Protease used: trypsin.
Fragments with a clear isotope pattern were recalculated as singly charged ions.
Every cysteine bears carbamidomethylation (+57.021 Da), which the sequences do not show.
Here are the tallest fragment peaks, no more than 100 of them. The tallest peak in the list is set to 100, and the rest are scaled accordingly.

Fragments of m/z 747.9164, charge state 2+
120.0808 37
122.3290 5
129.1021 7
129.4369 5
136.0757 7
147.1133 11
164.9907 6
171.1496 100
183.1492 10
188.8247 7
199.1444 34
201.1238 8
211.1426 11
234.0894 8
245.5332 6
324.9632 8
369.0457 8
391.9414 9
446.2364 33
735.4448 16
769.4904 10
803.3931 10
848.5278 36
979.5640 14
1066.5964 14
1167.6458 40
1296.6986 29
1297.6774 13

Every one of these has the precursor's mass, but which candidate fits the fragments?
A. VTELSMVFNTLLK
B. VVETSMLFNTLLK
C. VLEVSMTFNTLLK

Answer: B
Looking at matched b and y ions, we get 3 for A, 8 for B and 2 for C.

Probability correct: 99%
Annotated peaks: y1 at 147.1133 | y6 at 735.4448 | y7 at 848.5278 | y8 at 979.5640 | y9 at 1066.5964 | y10 at 1167.6458 | y11 at 1296.6986 | b2 at 199.1444 | y1-H2O at 129.1021 | a2 at 171.1496 | immonium F at 120.0808